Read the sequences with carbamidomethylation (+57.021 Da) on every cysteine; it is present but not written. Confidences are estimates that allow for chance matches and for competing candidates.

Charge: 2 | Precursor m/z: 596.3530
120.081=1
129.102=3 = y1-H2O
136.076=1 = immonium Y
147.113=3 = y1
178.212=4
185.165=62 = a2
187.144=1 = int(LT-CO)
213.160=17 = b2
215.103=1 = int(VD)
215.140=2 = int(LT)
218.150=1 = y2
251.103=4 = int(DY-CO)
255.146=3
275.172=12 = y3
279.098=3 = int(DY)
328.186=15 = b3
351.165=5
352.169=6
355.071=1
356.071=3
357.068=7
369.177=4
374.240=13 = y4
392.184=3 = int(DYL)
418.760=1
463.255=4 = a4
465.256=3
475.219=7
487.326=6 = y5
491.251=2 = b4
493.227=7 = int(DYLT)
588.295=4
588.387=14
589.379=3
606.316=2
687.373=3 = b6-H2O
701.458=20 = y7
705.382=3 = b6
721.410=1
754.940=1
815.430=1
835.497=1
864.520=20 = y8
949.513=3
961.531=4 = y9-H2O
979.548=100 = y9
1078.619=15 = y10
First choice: LVDYLTIVGAK (very strong, 99%)
Theoretical neutral mass: 1190.6911 Da

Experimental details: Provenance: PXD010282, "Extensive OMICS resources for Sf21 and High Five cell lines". The study covers Spodoptera frugiperda and Trichoplusia ni. Sample details: strain: High Five; material: cells; extract: tryptic peptides, high pH reversed-phase prefractionated; method: MaxQuant Andromeda peak list, HCD FTMS. Peptides were generated by digestion with trypsin. The peak lists were processed by MaxQuant, which moves fragments of known charge to their 1+ m/z.